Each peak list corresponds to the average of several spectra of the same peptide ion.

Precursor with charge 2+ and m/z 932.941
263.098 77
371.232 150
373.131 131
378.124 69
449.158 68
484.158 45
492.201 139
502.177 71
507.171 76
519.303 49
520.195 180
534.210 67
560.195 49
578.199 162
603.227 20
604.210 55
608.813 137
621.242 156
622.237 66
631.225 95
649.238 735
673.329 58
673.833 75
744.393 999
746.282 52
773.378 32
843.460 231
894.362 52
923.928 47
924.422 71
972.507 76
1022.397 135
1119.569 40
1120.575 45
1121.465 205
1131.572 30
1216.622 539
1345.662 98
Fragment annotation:
  371.23 y3+ +PVR
  744.39 y6+ +PEF
  843.46 y7+ +V
  972.51 y8+ +E
  1119.57 y9+ +F
  1216.62 y10+ +P
  608.81 y10++
  1345.66 y11+ +E
  673.33 y11++
  373.13 b4+
  520.20 b5+ +F
  649.24 b6+ +E
  746.28 b7+ +P
  1022.40 b9+ +FE
  1121.47 b10+ +V
  631.23 b6-H2O+
  492.20 a5+
  621.24 a6+
  923.93 precursor-H2O++
  924.42 precursor-NH3++
  263.10 internal DF
  378.12 internal DDF
  449.16 internal ADDF
  507.17 internal DDFE
  622.24 a6+ iso1
  673.83 y11++ iso1
  1120.58 y9+ iso1
Top candidate: AADDFEPFEVPEFPVR
Match probability: 0.99
Modified residues: none | Chemical formula: C87H121N19O27 | Calculated monoisotopic mass: 1863.8679 Da | Intensity explained: 88% | Backbone bonds with an ion: 8 of 15

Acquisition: Sample organism: Zea mays. How were the ions fragmented? By CID.